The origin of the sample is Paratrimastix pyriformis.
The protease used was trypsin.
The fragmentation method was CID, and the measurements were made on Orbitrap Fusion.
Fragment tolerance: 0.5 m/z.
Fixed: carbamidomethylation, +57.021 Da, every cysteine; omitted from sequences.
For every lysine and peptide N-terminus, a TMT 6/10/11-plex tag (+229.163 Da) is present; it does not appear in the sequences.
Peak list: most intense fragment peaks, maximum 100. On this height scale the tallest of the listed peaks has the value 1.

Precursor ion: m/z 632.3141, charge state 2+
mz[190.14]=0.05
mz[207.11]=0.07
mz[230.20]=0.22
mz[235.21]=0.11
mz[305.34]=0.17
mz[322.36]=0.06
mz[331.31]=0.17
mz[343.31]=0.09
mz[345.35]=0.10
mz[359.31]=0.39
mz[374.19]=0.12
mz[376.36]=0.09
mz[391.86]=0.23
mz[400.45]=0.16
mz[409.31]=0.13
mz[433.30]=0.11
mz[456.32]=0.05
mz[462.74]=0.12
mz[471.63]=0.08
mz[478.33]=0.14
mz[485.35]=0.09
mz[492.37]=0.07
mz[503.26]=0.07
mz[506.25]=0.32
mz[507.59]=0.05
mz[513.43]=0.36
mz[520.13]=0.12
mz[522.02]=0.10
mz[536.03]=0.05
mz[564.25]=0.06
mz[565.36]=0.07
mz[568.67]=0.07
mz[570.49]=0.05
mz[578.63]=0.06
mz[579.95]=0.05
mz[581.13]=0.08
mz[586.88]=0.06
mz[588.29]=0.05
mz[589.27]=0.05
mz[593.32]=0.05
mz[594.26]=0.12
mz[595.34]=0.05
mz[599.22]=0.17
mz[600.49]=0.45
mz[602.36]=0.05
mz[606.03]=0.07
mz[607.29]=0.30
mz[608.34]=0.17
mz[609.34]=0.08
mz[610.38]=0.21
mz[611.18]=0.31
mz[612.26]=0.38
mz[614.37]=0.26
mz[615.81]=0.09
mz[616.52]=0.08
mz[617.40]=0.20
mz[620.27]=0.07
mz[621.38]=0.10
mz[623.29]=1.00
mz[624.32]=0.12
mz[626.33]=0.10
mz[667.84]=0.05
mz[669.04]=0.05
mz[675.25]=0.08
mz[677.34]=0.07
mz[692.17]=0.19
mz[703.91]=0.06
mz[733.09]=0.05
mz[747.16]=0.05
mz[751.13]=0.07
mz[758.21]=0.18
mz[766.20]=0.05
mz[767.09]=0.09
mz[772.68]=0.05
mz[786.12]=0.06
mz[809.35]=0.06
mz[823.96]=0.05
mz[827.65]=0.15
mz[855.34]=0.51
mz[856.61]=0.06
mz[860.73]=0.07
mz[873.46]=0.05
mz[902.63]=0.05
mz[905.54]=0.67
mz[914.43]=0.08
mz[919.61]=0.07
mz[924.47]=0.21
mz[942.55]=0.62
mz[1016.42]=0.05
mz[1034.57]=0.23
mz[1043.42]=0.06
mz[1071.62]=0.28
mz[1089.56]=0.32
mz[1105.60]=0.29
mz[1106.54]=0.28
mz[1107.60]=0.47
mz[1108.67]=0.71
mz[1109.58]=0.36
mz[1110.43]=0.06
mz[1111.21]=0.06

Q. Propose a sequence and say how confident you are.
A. EFEGYSFR
Match confidence: fairly confident, 95%

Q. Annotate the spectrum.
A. 322.36: y2+; 331.31: a1+; 359.31: b1+; 409.31: y3+; 478.33: a2+; 506.25: b2+; 607.29: a3+; 617.40: b3-H2O+; 623.29: parent-H2O++; 758.21: y6+; 855.34: b5+; 905.54: y7+; 924.47: b6-H2O+; 942.55: b6+; 1071.62: b7-H2O+; 1089.56: b7+

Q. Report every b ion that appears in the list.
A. b1, b2, b5, b6 and b7.

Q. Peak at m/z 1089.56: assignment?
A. The peak at m/z 1089.56 is the ion b7+, which here means the first 7 residues (EFEGYSF), charge 1+.

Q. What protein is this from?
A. pyruvate dehydrogenase (NADP(+)) (B0F472), residues 735 to 742 (other genes whose proteins hold it: 1).